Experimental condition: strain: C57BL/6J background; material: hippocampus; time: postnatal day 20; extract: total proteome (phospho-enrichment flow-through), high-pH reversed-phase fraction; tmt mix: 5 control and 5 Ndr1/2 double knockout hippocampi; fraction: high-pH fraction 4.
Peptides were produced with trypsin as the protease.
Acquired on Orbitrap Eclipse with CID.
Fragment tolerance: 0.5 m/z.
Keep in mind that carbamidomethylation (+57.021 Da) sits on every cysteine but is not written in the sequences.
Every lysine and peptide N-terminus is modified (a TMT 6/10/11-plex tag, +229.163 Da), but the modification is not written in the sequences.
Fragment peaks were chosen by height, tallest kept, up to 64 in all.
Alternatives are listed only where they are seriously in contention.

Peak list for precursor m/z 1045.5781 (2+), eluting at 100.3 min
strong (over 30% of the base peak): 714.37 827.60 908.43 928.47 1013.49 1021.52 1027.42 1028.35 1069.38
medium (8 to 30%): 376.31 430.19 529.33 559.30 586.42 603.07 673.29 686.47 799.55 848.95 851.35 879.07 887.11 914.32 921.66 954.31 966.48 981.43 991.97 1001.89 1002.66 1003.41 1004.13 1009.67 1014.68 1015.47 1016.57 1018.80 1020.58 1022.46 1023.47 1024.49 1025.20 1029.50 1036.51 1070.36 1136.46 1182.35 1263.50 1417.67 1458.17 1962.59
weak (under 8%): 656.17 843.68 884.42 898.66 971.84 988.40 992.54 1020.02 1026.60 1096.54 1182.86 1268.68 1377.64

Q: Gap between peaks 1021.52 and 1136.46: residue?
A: A gap of 114.94 fits aspartate (D), residue mass 115.03.

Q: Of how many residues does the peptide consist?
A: 15 residues in total.

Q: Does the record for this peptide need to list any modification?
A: No modifications to list.

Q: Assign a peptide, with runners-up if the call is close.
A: ISENPALDLPSQGYK (99%)

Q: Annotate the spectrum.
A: 376.31 -> y1+, 430.19 -> b2+, 559.30 -> b3+, 656.17 -> b4-NH3+, 673.29 -> b4+, 908.43 -> y6+, 954.31 -> b7+, 1021.52 -> y7+, 1022.46 -> y7+ 13C, 1036.51 -> parent-H2O++, 1069.38 -> b8+, 1070.36 -> b8+ 13C, 1136.46 -> y8+, 1417.67 -> y11+

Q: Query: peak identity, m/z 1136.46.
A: Identity of m/z 1136.46: y8+ - the last 8 residues (DLPSQGYK), charge 1+.